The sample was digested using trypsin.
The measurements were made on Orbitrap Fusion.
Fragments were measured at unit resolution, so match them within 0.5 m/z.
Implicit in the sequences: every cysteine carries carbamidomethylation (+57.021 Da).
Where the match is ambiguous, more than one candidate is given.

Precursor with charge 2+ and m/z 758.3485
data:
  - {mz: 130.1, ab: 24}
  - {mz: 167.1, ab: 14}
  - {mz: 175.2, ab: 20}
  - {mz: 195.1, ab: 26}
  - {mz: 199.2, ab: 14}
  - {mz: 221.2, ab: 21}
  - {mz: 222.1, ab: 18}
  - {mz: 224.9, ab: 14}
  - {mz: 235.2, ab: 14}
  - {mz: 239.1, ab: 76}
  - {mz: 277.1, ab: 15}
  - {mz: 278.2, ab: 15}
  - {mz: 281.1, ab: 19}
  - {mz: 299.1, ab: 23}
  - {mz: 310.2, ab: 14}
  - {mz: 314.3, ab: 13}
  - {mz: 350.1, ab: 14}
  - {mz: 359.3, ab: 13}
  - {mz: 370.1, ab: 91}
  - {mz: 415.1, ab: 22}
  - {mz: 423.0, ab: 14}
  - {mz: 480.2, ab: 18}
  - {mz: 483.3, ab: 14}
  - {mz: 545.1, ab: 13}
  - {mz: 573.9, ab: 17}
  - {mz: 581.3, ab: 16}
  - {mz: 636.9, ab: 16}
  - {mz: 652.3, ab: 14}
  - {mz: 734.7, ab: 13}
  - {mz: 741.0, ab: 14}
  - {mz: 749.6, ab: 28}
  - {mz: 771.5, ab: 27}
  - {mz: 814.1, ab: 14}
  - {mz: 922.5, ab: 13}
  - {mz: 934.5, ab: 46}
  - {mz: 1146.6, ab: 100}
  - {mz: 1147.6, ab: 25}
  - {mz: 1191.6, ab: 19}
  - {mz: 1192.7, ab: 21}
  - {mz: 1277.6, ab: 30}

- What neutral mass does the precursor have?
  Multiplying (m/z − 1.00728) by 2 gives a neutral mass of 1514.682 Da.

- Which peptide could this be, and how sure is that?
  THMPDYPEEGALR
Confidence: 0.99

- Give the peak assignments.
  {"175.2": "y1+", "359.3": "y3+", "545.1": "y5+", "771.5": "y7+", "934.5": "y8+", "1146.6": "y10+", "573.9": "y10++", "1277.6": "y11+", "239.1": "b2+", "370.1": "b3+", "221.2": "b2-H2O+", "749.6": "p-H2O++", "1147.6": "y10+ M+1"}

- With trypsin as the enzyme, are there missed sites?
  Zero.

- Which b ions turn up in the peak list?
  b2 and b3.